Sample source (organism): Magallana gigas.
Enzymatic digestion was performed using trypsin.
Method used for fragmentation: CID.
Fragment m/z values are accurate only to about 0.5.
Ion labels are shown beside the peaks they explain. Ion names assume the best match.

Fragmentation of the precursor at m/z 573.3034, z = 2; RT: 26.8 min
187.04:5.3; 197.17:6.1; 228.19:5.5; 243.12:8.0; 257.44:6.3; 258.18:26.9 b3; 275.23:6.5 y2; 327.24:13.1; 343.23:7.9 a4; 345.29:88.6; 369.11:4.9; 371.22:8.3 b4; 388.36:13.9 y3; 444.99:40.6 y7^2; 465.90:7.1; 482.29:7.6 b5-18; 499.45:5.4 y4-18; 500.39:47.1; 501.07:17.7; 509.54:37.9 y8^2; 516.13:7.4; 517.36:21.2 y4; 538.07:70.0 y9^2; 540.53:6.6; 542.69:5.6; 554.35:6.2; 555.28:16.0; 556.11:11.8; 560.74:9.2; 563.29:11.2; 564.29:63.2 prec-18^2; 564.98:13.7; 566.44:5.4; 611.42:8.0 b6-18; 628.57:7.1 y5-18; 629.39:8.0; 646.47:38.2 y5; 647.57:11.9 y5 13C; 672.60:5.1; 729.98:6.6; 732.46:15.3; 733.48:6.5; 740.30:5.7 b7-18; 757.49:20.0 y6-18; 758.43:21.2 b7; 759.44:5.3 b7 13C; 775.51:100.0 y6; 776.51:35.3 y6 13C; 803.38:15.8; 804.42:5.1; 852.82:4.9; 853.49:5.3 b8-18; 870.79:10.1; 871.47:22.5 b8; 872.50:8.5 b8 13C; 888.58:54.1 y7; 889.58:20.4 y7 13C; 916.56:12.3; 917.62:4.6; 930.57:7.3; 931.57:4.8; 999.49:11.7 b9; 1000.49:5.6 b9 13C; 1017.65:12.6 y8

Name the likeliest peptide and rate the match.
AGEIEEELKK (firm)